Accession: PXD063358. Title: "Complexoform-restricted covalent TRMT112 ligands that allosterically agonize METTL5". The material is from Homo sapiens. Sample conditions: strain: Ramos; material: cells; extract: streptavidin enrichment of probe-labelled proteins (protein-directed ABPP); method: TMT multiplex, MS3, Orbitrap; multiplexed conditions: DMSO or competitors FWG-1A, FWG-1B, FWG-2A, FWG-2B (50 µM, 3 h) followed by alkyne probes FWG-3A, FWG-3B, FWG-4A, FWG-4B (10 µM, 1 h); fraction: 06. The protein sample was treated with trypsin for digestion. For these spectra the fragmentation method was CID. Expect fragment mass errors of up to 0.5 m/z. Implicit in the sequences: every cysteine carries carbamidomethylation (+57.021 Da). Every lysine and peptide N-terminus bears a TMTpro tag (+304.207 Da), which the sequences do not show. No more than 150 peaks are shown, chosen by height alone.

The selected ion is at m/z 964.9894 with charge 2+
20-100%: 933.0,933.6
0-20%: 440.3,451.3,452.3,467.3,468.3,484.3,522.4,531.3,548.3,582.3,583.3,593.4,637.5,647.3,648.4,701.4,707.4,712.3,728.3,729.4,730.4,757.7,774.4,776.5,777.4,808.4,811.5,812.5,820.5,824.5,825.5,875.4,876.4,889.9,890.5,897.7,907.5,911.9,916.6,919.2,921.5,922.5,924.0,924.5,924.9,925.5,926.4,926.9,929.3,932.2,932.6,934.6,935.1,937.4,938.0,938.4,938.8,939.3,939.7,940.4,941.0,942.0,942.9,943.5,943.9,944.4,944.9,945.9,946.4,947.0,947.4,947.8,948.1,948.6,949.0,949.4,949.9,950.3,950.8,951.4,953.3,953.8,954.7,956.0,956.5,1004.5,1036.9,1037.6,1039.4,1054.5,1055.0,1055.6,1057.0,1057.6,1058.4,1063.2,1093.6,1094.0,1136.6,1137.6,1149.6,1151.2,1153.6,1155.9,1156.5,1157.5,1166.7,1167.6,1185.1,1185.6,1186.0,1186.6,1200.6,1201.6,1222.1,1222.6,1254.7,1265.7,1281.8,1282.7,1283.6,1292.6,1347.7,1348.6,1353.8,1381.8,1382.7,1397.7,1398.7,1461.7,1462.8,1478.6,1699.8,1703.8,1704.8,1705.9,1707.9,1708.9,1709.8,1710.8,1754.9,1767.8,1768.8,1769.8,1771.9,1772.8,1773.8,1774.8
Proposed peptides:
  YNFPVEVEVPM[+15.9949]ER (99%)
Elemental formula: C81[13C]7H134N18[15N]2O26S
Calculated mass: 1927.9674 Da
Bonds covered: 8 of 12
Protein: DNA-dependent protein kinase catalytic subunit (PRKDC, P78527)
Residues: 1988-2000
Species: Homo sapiens
Precursor neutral mass: 1927.964 Da
Explained peaks: 451.3 is y3+; 452.3 is y3+ isotope; 468.3 is b1+; 548.3 is y4+; 582.3 is b2+; 647.3 is y5+; 648.4 is y5+ isotope; 701.4 is a3+; 729.4 is b3+; 730.4 is b3+ isotope; 875.4 is y7+; 876.4 is y7+ isotope; 956.0 is parent-H2O++; 1054.5 is b6+; 1136.6 is b7-NH3+; 1137.6 is b7-NH3+ isotope; 1153.6 is b7+; 1200.6 is y10+; 1201.6 is y10+ isotope; 1282.7 is b8+; 1283.6 is b8+ isotope; 1347.7 is y11+; 1348.6 is y11+ isotope; 1381.8 is b9+; 1382.7 is b9+ isotope